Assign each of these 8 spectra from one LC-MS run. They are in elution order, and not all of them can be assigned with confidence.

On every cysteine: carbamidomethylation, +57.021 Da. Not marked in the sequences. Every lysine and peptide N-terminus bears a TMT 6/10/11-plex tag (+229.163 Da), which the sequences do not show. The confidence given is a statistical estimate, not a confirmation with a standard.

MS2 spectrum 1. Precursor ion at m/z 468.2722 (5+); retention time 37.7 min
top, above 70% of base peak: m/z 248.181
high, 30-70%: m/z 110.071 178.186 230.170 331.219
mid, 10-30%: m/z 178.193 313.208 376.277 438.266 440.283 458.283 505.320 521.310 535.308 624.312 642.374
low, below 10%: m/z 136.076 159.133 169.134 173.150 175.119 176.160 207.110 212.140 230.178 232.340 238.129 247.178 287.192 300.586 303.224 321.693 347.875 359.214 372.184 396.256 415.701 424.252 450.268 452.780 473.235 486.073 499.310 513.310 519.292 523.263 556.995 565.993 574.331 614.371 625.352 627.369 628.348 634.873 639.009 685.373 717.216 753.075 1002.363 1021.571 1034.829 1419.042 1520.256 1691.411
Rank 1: not identified
Measured neutral mass: 2336.325 Da

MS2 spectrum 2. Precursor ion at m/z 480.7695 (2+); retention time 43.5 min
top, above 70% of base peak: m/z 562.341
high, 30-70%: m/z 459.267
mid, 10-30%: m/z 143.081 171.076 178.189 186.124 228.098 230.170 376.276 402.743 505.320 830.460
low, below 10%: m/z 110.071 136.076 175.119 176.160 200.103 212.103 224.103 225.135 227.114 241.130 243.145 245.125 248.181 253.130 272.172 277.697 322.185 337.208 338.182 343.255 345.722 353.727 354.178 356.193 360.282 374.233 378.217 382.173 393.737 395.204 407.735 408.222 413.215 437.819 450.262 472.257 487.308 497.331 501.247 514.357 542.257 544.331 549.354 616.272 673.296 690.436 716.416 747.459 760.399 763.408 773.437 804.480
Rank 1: none found
Measured neutral mass: 959.524 Da

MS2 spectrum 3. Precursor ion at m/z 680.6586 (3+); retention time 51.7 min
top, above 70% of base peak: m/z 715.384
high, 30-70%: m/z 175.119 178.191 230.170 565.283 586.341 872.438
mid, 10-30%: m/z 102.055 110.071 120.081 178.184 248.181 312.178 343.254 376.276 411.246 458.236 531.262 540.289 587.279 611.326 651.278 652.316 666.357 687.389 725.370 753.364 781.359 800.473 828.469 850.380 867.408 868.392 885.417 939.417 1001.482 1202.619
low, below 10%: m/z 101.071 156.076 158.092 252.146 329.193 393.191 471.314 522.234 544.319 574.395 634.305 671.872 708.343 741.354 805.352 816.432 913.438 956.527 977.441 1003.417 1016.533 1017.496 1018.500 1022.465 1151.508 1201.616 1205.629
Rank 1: no peptide assigned
Measured neutral mass: 2038.954 Da

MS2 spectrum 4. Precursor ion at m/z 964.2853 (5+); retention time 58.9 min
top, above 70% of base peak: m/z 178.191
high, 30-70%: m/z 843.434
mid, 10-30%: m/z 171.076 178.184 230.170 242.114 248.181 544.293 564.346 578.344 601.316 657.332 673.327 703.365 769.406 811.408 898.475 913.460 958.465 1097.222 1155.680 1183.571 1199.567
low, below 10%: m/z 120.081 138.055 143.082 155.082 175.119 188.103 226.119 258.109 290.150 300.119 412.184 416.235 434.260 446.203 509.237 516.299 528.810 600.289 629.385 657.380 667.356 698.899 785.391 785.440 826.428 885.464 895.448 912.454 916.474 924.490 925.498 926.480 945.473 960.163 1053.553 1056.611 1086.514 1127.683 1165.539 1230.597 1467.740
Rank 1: none found
Measured neutral mass: 4816.390 Da

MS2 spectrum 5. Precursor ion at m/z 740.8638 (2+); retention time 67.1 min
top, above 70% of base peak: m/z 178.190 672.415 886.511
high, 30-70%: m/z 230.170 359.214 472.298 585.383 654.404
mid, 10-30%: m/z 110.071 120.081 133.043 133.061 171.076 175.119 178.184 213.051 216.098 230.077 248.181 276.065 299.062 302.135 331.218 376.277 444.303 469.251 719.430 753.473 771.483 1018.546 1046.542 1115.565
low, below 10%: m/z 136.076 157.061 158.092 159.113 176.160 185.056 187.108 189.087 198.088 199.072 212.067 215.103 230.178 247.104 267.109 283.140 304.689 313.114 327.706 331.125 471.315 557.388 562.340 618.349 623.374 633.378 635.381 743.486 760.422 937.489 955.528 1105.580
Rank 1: unidentified
Measured neutral mass: 1479.713 Da

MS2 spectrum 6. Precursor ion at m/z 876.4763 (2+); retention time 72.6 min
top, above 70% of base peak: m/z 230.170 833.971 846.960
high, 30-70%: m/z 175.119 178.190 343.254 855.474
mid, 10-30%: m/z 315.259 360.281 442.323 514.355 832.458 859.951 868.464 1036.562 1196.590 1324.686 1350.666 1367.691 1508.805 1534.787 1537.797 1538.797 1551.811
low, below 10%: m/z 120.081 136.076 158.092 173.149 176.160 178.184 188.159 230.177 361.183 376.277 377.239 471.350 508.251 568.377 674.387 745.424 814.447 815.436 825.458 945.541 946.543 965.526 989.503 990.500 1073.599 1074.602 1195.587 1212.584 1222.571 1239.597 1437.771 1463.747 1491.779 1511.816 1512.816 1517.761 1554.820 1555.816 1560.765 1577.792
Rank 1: unidentified
Measured neutral mass: 1750.938 Da

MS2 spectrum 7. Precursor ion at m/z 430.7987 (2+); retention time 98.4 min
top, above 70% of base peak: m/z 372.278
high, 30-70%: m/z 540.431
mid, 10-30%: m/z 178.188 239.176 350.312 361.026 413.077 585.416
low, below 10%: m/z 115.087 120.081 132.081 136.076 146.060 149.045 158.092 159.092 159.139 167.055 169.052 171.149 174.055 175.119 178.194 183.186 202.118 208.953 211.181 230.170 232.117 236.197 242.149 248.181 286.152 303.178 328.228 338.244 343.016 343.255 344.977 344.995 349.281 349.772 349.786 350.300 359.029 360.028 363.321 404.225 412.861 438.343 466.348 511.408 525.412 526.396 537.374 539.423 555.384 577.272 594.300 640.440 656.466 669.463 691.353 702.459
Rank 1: not identified
Measured neutral mass: 859.583 Da

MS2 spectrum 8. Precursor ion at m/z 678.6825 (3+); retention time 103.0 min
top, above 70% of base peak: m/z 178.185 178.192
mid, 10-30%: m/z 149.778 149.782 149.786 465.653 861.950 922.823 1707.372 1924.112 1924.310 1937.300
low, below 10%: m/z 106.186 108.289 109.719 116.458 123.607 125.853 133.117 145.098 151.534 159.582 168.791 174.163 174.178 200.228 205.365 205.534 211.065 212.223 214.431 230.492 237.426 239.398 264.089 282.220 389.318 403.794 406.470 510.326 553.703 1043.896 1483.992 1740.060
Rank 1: not identified
Measured neutral mass: 2033.026 Da

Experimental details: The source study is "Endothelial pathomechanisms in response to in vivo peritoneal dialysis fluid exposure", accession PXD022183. Species of origin: Homo sapiens. Micro-dissected arteriolar rings lysed in urea/thiourea/CHAPS buffer, FASP tryptic digestion, TMT 10-plex labelling, pooled, high-pH reverse-phase offline fractionation, low-pH nano-LC-MS/MS with data-dependent top-15 HCD on Orbitrap. Proteolytic enzyme: trypsin. These are HCD spectra acquired on Q Exactive.